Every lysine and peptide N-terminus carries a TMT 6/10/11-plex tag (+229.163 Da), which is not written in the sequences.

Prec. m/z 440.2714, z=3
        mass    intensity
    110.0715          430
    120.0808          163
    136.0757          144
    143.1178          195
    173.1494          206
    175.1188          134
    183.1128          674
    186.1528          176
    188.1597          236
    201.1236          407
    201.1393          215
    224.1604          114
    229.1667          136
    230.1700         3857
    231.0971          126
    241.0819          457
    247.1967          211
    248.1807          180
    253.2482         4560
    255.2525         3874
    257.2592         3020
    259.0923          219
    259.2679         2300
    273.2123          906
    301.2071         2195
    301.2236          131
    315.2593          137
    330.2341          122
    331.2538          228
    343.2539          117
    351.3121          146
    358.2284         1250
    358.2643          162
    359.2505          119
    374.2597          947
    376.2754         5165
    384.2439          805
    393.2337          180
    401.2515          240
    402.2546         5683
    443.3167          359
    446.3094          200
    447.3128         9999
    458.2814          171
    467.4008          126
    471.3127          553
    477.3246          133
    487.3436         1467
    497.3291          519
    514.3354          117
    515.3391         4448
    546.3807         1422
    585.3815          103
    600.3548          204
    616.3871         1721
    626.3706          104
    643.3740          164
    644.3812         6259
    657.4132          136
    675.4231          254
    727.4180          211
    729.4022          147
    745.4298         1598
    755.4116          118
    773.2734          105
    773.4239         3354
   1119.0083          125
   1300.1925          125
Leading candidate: ATLEEVAK
Probability: 99%
Modifications: only the fixed ones; Elemental formula: C53[13C]8H105N11[15N]2O18; Calculated mass: 1317.7910 Da; Explained intensity: 70%; Bonds covered: 7 of 7; From protein: Transmembrane protein (KIW84_076844, A0A9D5A412); Organism: Pisum sativum; Order taken from the database: none
Fragment assignments: {"376.2754": "y_1", "447.3128": "y_2", "224.1604": "y_2++", "546.3807": "y_3", "675.4231": "y_4", "301.2071": "b_1", "402.2546": "b_2", "515.3391": "b_3", "644.3812": "b_4", "773.4239": "b_5", "358.2643": "y_1-H2O", "359.2505": "y_1-NH3", "657.4132": "y_4-H2O", "384.2439": "b_2-H2O", "497.3291": "b_3-H2O", "626.3706": "b_4-H2O", "755.4116": "b_5-H2O", "273.2123": "a_1", "374.2597": "a_2", "487.3436": "a_3", "616.3871": "a_4", "745.4298": "a_5", "231.0971": "EE-CO internal", "241.0819": "EE-H2O internal", "259.0923": "EE internal", "230.1700": "cleaved tag"}

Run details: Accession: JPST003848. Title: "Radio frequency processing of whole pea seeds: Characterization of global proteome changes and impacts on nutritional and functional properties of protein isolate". The sample material stems from Lathyrus oleraceus subsp. oleraceus. Recorded for this sample: material: seed protein isolate. Proteolysis: trypsin. Analysis was carried out on Q Exactive.